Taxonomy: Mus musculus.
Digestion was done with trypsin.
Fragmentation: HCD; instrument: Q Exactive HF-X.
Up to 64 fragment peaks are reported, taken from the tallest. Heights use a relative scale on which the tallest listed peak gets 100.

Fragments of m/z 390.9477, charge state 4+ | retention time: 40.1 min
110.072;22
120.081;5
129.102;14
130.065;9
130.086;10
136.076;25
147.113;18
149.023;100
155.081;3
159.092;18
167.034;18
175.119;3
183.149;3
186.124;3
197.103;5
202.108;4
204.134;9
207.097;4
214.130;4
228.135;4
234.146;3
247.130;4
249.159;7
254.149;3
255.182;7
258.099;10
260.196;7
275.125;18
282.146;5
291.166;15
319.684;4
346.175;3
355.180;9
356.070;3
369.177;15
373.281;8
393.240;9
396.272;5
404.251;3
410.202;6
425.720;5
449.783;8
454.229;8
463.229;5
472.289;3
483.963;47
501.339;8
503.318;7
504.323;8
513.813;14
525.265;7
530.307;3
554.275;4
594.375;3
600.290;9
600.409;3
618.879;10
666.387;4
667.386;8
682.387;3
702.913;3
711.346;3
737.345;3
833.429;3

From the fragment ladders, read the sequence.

Precursor m/z 390.9477 at 4+ works out to 1559.762 Da neutral mass.

y fragments, read from the C-terminus, starting with one water and one proton (19.018):
y1 147.113: +128.095 = K
y2 204.134: +57.021 = G
y3 291.166: +87.032 = S
y4 454.229: +163.063 = Y
y5 525.265: +71.036 = A
y6 711.346: +186.081 = W
Last y ion to whole peptide (MH+): 849.42 = an open gap

The b series is read from the N-terminus and starts from a proton (1.007):
b2 275.125: +274.118 = possibly H + H
b ion 600.290: +325.165 = an open gap
b ion 737.345: +137.055 = H

Between the cleavages of b 737.345 and y 711.346, by the precursor mass: 113.09 = L/I

These singly charged ions give only part of the sequence: <gap 274.118><gap 325.165>HLWAYSGK. Mass does not tell L from I, so L stands for either.

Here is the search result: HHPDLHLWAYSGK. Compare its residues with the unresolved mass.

274.118 Da is HH, whose residues add up to 274.118.
325.165 Da is PDL, whose residues add up to 325.164.
Its calculated mass is 1559.763 Da, and the precursor gives 1559.762.

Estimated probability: 99%
Labelled peaks: 147.113: y1 | 204.134: y2 | 291.166: y3 | 454.229: y4 | 525.265: y5 | 711.346: y6 | 275.125: b2 | 600.290: b5 | 737.345: b6 | 369.177: b6²⁺ | 425.720: b7²⁺ | 346.175: b8³⁺ | 554.275: b9²⁺ | 129.102: y1-H2O | 130.086: y1-NH3 | 186.124: y2-H2O | 247.130: a2 | 463.229: internal HPDL | 110.072: H immonium | 136.076: Y immonium | 159.092: W immonium